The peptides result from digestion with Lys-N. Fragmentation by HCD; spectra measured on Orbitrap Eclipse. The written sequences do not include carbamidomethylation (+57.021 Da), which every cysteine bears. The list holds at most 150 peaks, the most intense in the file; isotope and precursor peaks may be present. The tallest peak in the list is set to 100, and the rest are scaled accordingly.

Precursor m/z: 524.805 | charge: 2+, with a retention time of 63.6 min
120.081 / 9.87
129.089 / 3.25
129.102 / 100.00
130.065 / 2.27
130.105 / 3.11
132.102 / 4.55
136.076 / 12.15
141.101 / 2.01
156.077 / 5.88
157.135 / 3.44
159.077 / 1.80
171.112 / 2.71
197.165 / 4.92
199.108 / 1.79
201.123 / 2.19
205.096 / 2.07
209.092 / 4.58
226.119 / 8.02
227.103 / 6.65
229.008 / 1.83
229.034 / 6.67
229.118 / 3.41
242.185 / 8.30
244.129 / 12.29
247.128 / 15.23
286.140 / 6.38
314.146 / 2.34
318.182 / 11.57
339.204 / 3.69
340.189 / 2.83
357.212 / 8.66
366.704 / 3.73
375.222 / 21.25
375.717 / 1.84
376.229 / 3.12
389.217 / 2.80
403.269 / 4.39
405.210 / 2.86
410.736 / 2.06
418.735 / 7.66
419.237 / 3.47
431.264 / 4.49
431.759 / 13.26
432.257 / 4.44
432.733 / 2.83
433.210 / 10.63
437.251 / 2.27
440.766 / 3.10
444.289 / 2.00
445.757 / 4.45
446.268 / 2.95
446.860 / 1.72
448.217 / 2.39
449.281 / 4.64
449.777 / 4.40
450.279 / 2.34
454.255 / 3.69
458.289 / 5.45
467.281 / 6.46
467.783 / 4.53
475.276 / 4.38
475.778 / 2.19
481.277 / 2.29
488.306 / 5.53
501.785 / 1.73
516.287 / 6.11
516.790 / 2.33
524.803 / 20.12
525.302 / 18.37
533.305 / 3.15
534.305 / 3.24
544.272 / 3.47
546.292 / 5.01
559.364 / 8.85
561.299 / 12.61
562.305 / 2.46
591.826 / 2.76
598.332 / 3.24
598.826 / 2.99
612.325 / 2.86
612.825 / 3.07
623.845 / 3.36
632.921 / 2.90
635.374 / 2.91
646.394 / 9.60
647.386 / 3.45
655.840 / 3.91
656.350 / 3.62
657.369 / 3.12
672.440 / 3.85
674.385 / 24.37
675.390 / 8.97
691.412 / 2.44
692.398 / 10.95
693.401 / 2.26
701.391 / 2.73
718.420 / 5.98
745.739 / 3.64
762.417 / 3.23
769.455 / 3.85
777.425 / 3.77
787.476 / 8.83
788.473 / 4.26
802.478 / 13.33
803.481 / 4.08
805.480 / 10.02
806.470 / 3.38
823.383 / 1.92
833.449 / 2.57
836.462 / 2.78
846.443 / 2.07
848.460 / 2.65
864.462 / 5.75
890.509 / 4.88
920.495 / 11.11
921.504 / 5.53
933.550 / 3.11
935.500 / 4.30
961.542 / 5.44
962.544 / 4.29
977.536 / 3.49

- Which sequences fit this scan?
  KDIGFIKLD
Confidence: firm, 99%
Lower-ranked matches: none close

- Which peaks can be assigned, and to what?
    120.081 F immonium
  199.108 b4-NH3^2
  226.119 b2-H2O
  227.103 b2-NH3
  229.118 y2-H2O
  244.129 b2
  247.128 y2
  286.140 internal DIG
  318.182 internal IGF
  339.204 b3-H2O
  340.189 b3-NH3
  357.212 b3
  375.222 y3
  376.229 y3 isotope
  431.264 internal IGFI
  433.210 internal DIGF
  449.281 b8-H2O^2
  458.289 b8^2
  488.306 y4
  516.287 precursor-NH3^2
  516.790 precursor-NH3^2 isotope
  524.803 precursor^2
  525.302 precursor^2 isotope
  533.305 a5
  544.272 b5-NH3
  561.299 b5
  562.305 b5 isotope
  635.374 y5
  646.394 a6
  674.385 b6
  675.390 b6 isotope
  692.398 y6
  693.401 y6 isotope
  787.476 y7-H2O
  788.473 y7-H2O isotope
  802.478 b7
  803.481 b7 isotope
  805.480 y7

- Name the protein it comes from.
  Small ribosomal subunit protein uS14 (RPS29, P62273), residues 48 to 56.